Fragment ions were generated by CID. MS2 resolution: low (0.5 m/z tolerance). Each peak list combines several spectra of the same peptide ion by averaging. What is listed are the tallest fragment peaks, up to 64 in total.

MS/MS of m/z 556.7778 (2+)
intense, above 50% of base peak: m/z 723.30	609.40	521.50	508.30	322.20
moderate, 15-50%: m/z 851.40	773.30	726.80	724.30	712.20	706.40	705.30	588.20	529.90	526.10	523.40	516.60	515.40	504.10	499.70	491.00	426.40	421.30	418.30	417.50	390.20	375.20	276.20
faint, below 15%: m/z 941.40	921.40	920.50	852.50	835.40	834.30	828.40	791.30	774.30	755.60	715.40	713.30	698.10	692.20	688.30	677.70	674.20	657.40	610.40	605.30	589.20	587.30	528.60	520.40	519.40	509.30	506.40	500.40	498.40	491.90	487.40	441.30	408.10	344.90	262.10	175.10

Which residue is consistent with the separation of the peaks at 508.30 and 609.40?
Gap of 101.10 observed, consistent with residue mass 101.05 for threonine (T).

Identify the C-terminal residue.
R, arginine.

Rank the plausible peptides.
1. GGFQNTSVFR 99%

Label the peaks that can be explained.
175.10 (y_1), 262.10 (b_3), 322.20 (y_2), 390.20 (b_4), 421.30 (y_3), 426.40 (y_7++), 499.70 (y_8++), 508.30 (y_4), 509.30 (y_4 isotope), 587.30 (b_6-H2O), 605.30 (b_6), 609.40 (y_5), 610.40 (y_5 isotope), 723.30 (y_6), 724.30 (y_6 isotope), 773.30 (b_8-H2O), 774.30 (b_8-H2O isotope), 791.30 (b_8), 851.40 (y_7), 852.50 (y_7 isotope), 920.50 (b_9-H2O)

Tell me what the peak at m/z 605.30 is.
Identity of m/z 605.30: b_6 - the first 6 residues (GGFQNT), charge 1+.

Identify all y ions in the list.
y1, y2, y3, y4, y5, y6, y7 and y8.

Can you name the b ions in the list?
b3, b4, b6 and b8.